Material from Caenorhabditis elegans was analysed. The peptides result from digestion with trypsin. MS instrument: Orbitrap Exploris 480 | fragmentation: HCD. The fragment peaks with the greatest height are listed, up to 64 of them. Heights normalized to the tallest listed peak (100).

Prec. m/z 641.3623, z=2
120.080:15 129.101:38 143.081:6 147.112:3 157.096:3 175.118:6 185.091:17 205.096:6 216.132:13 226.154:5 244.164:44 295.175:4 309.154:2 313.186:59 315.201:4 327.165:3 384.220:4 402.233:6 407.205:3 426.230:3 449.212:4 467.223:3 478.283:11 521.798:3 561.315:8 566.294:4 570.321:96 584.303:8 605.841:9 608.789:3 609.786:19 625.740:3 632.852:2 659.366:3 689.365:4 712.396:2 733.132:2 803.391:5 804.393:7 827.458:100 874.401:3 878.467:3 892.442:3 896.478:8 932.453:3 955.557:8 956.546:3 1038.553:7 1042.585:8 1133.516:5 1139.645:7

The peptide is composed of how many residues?
It contains 14 residues.

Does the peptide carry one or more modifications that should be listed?
No modification to report.

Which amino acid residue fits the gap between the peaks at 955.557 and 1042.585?
The residue matching the gap of 87.028 is serine (S), residue mass 87.032.

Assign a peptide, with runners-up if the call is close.
AAPSKPASAVSAPK
Posterior probability: 0.99

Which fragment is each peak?
y1-H2O at 129.101, b2 at 143.081, y1 at 147.112, int. PS-CO at 157.096, int. PS at 185.091, int. SK at 216.132, y2-H2O at 226.154, y2 at 244.164, int. PSK-H2O at 295.175, b4-H2O at 309.154, int. PSK at 313.186, y3 at 315.201, b4 at 327.165, y4-H2O at 384.220, y4 at 402.233, int. PASAV at 426.230, y10 2+ at 478.283, y11 2+ at 521.798, y12-H2O 2+ at 561.315, y12 2+ at 570.321, y13 2+ at 605.841, p-NH3 2+ at 632.852, y7 at 659.366, y8-H2O at 712.396, y9 at 827.458, y10 at 955.557, b12 at 1038.553, y11 at 1042.585, y12 at 1139.645

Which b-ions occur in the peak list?
b2, b4 and b12.

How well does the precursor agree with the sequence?
The mass error is +0.9 ppm, as the calculated m/z is 641.3617.

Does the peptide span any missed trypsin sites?
No missed sites.

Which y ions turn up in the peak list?
y1, y2, y3, y4, y7, y9, y10, y11, y12 and y13.